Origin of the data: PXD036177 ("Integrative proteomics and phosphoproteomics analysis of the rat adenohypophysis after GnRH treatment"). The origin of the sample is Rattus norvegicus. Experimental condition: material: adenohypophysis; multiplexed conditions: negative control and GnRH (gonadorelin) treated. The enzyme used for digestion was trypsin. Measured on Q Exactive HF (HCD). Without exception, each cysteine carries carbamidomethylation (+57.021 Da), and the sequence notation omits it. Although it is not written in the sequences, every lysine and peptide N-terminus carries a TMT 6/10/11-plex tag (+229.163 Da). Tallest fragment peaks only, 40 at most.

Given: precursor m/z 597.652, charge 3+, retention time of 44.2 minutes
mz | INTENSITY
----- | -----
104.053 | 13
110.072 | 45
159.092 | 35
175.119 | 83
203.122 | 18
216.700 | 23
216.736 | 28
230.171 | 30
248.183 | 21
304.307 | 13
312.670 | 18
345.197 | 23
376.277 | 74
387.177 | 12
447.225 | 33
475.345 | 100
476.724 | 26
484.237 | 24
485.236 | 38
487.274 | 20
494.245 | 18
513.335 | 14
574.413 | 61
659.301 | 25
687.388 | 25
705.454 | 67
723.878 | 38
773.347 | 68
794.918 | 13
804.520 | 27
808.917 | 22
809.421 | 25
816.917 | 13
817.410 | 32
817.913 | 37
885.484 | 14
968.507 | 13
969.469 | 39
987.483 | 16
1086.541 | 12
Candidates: no peptide assigned
Measured neutral mass: 1789.934 Da